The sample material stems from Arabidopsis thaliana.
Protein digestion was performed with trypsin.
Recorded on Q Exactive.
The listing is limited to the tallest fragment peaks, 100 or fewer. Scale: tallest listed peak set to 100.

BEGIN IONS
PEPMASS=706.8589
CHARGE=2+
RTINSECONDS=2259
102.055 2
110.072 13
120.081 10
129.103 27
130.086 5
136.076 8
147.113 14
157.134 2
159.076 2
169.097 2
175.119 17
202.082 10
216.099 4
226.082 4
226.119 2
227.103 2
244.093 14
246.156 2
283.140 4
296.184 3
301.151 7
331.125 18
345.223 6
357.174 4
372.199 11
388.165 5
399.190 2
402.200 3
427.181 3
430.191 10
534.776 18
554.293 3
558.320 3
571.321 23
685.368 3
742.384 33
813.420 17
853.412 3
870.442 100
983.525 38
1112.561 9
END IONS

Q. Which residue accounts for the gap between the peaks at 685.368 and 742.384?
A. Observed 57.016, residue mass 57.021, matched to glycine (G).

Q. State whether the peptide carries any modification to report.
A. No, none.

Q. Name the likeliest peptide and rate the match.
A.
* VSNELGAGNPEVAR (prob. 0.99)

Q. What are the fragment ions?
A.
| m/z | ion |
|---|---|
| 175.119 | y1 |
| 246.156 | y2 |
| 345.223 | y3 |
| 571.321 | y5 |
| 685.368 | y6 |
| 742.384 | y7 |
| 813.420 | y8 |
| 870.442 | y9 |
| 983.525 | y10 |
| 1112.561 | y11 |
| 301.151 | b3 |
| 430.191 | b4 |
| 554.293 | y5-NH3 |
| 853.412 | y9-NH3 |
| 169.097 | b2-H2O |
| 283.140 | b3-H2O |
| 402.200 | a4 |
| 202.082 | int. SN |
| 216.099 | int. NE-CO |
| 226.082 | int. NE-H2O |
| 227.103 | int. PE |
| 244.093 | int. NE |
| 331.125 | int. SNE |
| 357.174 | int. NEL |
| 102.055 | imm(E) |